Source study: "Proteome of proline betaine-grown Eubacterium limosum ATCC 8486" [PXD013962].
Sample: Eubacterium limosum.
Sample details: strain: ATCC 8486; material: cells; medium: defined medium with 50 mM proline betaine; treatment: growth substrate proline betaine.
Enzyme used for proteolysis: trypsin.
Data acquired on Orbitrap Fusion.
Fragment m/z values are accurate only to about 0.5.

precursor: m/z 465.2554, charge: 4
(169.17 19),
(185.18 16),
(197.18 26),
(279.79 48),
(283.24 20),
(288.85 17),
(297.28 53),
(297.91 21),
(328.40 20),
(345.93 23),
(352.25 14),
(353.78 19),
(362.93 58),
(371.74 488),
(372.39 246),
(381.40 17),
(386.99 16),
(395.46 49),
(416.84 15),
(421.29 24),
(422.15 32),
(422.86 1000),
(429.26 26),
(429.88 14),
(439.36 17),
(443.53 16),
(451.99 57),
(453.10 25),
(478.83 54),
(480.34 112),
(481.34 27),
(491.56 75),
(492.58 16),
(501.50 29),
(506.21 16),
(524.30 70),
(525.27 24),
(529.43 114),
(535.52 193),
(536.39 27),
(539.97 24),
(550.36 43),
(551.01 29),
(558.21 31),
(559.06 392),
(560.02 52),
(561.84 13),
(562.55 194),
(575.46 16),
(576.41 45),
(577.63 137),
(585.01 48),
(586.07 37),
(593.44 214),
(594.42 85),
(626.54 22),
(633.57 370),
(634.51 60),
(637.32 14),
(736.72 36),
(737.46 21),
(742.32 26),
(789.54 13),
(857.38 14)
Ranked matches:
- KLTHLPVIVDPSHGC[Carbamidomethyl]GK (secure, 99%)
Modifications: carbamidomethylation on C15; Precursor mass error: -0.3 ppm; Share of listed intensity explained: 65%; Backbone bonds with an ion: 10 of 16
Ion assignments:
ion	m/z
y4	421.29
y5 +H	558.21
y7 +PS	742.32
y7^2	371.74
y8^2 +D	429.26
y9^2 +V	478.83
y10^2 +I	535.52
y11^2 +V	585.01
y12^2 +P	633.57
y12^3	422.86
y16^3	577.63
b4	480.34
b5 +L	593.44
b8^2 +PVI	451.99
b9^2 +V	501.50
b10^2 +D	559.06
b4+i	481.34
b5+i	594.42